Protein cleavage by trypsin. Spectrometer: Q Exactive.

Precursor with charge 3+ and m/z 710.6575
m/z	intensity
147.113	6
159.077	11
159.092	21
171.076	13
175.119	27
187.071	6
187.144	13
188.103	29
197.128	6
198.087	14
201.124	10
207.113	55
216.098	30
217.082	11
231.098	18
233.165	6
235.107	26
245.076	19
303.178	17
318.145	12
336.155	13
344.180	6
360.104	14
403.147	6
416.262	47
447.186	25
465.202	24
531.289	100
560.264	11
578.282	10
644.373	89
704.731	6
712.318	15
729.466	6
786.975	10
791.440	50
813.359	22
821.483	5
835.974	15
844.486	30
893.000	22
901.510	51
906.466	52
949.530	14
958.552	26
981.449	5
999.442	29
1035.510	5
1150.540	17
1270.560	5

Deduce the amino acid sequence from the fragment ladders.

Since the precursor at m/z 710.6575 has charge 3+, its neutral mass is 2128.951 Da.

y ions in order from the C-terminus, measured from water plus a proton (19.018):
y1 175.119: +156.101 = R
y2 303.178: +128.059 = Q
y3 416.262: +113.084 = L/I
y4 531.289: +115.027 = D
y5 644.373: +113.084 = L/I
y6 791.440: +147.067 = F
y7 906.466: +115.026 = D
y8 1035.510: +129.044 = E
y9 1150.540: +115.030 = D
Between the last y ion and the whole peptide (MH+): 979.42 = a stretch that the mass alone does not identify

b series, N-terminal end first, starting from the mass of a proton (1.007):
b2 235.107: +234.100 = a gap that fits A + Y, or F + S, or H + P (order open)
b3 336.155: +101.048 = T
b4 465.202: +129.047 = E
b5 578.282: +113.080 = L/I

Given the precursor mass, the b ion at 578.282 and the y ion at 1150.540 break bonds that are 402.14 apart: a stretch that the mass alone does not identify

Partial sequence: (234.100 Da)TEL(402.14 Da)DEDFLDLQR. I and L are not distinguished.

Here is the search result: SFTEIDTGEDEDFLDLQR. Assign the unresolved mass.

234.100 Da is SF, whose residues add up to 234.100.
402.14 Da is DTGE, whose residues add up to 402.139.
The peptide's calculated mass is 2128.944 Da.

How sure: secure, 99%
Peak annotations:
mz,ion
159.077,internal TG
175.119,y1+
187.071,internal GE
207.113,a2+
217.082,internal DT
231.098,internal TE
235.107,b2+
245.076,internal ED
303.178,y2+
318.145,b3-H2O+
336.155,b3+
344.180,internal TEI
360.104,internal DED
403.147,internal DTGE
416.262,y3+
447.186,b4-H2O+
465.202,b4+
531.289,y4+
578.282,b5+
644.373,y5+
791.440,y6+
906.466,y7+
1035.510,y8+
1150.540,y9+